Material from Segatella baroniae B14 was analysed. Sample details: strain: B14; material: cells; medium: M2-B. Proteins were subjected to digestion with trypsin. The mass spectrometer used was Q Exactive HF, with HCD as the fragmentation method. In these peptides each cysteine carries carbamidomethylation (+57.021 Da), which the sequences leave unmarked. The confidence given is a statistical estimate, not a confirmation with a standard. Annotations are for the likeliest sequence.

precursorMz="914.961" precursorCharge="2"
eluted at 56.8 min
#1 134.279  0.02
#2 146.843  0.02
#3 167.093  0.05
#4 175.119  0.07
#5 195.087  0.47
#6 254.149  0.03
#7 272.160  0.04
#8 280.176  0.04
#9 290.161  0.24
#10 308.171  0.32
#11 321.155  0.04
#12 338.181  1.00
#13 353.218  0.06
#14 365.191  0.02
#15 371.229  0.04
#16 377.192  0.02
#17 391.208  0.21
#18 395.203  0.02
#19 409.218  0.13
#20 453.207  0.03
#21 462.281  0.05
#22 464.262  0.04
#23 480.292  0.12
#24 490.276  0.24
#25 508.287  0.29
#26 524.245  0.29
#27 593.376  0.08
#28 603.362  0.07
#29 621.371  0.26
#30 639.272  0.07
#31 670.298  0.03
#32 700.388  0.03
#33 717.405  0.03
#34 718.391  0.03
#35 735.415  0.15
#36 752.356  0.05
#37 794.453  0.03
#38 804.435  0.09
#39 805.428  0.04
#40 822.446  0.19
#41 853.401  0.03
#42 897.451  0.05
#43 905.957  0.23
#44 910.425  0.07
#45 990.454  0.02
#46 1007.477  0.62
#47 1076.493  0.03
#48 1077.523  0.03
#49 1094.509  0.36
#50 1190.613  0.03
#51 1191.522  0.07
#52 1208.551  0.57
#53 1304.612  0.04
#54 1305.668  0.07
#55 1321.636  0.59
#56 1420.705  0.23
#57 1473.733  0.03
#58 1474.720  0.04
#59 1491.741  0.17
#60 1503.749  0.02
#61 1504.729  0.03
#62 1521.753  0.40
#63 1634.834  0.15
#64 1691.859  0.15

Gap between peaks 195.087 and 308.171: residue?
Gap of 113.084 observed, consistent with residue mass 113.084 for leucine or isoleucine (L/I).

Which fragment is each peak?
175.119,y1
338.181,y2
453.207,y3
524.245,y4
639.272,y5
752.356,y6
853.401,y7
910.425,y8
1007.477,y9
1094.509,y10
1208.551,y11
1321.636,y12
1420.705,y13
1521.753,y14
1634.834,y15
1691.859,y16
195.087,b2
308.171,b3
409.218,b4
508.287,b5
621.371,b6
735.415,b7
822.446,b8
1305.668,b13
1491.741,b15
321.155,y2-NH3
990.454,y9-NH3
1076.493,y10-H2O
1191.522,y11-NH3
1304.612,y12-NH3
1503.749,y14-H2O
1504.729,y14-NH3
290.161,b3-H2O
391.208,b4-H2O
490.276,b5-H2O
603.362,b6-H2O
717.405,b7-H2O
718.391,b7-NH3
804.435,b8-H2O
1473.733,b15-H2O
1474.720,b15-NH3
167.093,a2
280.176,a3
480.292,a5
593.376,a6
794.453,a8
905.957,precursor-H2O^2
254.149,internal GIT-H2O
272.160,internal GIT
371.229,internal GITV

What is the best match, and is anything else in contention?
HGITVLNSPGTIDADYR
Match confidence: 99%
Alternatives: -

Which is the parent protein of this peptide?
Deoxyuridine 5'-triphosphate nucleotidohydrolase (dut, D8DU86), residues 71 to 87.

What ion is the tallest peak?
The ion at m/z 338.181 is y2, corresponding to the last 2 residues (YR), charge 1+.

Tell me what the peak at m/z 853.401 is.
You are looking at y7 at m/z 853.401, which corresponds to the last 7 residues (TIDADYR), charge 1+.